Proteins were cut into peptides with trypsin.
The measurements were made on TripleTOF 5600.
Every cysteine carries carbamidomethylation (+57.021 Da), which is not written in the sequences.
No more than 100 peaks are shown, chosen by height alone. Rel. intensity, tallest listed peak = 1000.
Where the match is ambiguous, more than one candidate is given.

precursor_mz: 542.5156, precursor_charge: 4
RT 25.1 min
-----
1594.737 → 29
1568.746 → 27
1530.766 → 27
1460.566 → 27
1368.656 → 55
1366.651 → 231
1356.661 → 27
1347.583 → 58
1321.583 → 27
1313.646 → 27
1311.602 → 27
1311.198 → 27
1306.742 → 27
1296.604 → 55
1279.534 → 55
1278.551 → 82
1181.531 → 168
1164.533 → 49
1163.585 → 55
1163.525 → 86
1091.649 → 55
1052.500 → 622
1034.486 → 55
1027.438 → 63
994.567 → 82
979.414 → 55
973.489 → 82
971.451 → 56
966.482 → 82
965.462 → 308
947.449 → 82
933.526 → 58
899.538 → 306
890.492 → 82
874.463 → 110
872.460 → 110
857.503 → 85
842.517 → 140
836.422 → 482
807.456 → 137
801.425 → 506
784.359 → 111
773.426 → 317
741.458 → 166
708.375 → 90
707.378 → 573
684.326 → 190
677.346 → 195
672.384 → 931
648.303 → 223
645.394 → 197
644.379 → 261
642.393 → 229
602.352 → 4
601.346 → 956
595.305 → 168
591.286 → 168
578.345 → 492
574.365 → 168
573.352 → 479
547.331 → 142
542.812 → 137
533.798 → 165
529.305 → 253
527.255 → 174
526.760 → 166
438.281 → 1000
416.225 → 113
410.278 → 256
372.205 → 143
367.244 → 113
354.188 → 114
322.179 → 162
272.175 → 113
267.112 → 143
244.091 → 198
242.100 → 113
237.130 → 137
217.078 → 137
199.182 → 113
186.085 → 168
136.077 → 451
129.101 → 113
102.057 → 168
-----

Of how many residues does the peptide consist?
18 residues.

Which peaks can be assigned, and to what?
b4 438.281
b5 601.346
b6 672.384
y8 1052.500
y5 707.378
b7 801.425
y4 578.345
y6 836.422
a5 573.352
Imm-Y 136.077
a7 773.426
y7 965.462
y10^2 648.303
int. NE 244.091
y9^2 591.286
y9 1181.531
y8^2 526.760
b2-NH3 237.130
b3 367.244
b8 872.460
y5 M+1 708.375
y9-H2O 1163.525
y7-H2O 947.449
y10-NH3 1278.551
y8-H2O 1034.486
y9-H2O M+1 1164.533
b5 M+1 602.352

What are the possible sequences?
RPLAYAEANESEEEKQFR (prob. 99%)

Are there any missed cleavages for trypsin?
Count: 1. Location: after K15.